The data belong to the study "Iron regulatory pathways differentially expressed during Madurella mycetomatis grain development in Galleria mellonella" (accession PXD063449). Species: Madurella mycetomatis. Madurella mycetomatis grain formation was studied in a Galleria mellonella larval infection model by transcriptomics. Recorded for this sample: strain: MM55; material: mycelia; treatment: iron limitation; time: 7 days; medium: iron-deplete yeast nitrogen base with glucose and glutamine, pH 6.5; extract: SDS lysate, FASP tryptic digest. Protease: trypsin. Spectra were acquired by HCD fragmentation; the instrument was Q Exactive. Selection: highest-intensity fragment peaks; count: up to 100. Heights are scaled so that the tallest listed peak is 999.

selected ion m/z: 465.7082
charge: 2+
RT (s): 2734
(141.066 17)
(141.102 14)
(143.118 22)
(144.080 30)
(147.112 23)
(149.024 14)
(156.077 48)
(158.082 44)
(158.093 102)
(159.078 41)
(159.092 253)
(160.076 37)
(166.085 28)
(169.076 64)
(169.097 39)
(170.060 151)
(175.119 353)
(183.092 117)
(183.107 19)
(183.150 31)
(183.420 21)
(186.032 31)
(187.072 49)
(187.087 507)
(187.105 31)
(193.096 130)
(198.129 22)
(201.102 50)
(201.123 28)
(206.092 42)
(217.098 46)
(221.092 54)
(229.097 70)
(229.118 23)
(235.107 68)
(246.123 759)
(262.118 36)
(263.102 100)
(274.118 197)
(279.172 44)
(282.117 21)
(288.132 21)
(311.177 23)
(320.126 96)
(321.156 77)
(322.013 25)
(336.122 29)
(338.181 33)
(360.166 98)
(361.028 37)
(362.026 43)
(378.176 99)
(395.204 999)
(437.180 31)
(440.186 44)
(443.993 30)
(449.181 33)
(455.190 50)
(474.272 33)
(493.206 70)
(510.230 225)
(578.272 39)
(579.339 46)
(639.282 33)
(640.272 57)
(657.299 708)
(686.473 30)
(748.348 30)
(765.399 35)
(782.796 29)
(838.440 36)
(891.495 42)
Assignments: y1-NH3 158.093; W immonium 159.092; y1 175.119; internal-GY-CO 193.096; internal-GY 221.092; internal-FD-CO 235.107; a2 246.123; internal-FD 263.102; b2 274.118; internal-FDG 320.126; y2-NH3 321.156; y2 338.181; y3-NH3 378.176; y3 395.204; internal-WFD 449.181; y4-NH3 493.206; y4 510.230; y5-H2O 639.282; y5-NH3 640.272; y5 657.299
Suggested sequence: SWFDGYR - secure, 99%
Modifications: none
Error: -1.4 ppm
Explained intensity: 64%
Bond coverage: 5 of 6
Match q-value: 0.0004
Source protein: 6-phosphogluconate dehydrogenase, decarboxylating (MMYC01_202866, A0A175W9A6)
Neutral mass: 929.402 Da
Order not shown by the fragments: S1-W2